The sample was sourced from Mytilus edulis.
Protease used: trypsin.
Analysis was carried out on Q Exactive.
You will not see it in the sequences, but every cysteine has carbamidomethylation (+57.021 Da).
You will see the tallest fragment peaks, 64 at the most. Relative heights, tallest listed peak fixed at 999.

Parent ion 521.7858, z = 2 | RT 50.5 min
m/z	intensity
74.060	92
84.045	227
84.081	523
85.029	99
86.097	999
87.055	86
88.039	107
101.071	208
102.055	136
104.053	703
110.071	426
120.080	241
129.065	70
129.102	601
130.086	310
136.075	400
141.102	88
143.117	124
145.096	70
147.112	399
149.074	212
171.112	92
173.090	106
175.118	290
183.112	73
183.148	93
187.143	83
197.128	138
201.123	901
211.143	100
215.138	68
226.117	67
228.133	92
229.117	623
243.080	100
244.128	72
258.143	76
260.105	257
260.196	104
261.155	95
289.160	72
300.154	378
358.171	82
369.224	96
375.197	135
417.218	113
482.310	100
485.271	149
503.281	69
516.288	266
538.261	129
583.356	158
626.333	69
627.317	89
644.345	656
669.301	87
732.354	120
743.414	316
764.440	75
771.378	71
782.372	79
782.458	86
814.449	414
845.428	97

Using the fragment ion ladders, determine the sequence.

With a charge of 2+, the precursor at m/z 521.7858 amounts to 1041.557 Da as a neutral molecule.

y series from the C-terminal end, starting value H2O + H+ (19.018):
y1 175.118: +156.100 = R
y2 289.160: +114.042 = N
y3 417.218: +128.058 = Q
y4 516.288: +99.070 = V
y5 644.345: +128.057 = Q
y6 743.414: +99.069 = V
y7 814.449: +71.035 = A
Interval from the last y ion to the full peptide (MH+): 228.12 = a gap consistent with D + L/I, or E + V

b series read N-terminus first; origin at a proton (1.007):
b2 229.117: +228.110 = a gap consistent with D + L/I, or E + V, or M + P
b3 300.154: +71.037 = A

That gives [228.110 Da]AVQVQNR; these steps do not settle the rest.

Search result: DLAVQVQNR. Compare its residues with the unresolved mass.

- DL: calculated 228.111, observed 228.110
The whole peptide comes to 1041.557 Da, against 1041.557 measured.

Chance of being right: 99%
Marked peaks: 84.045 (immonium Q-NH3); 86.097 (immonium L/I); 87.055 (immonium N); 88.039 (a1); 101.071 (immonium Q); 175.118 (y1); 201.123 (a2); 229.117 (b2); 289.160 (y2); 300.154 (b3); 417.218 (y3); 516.288 (y4); 627.317 (y5-NH3); 644.345 (y5); 743.414 (y6); 814.449 (y7)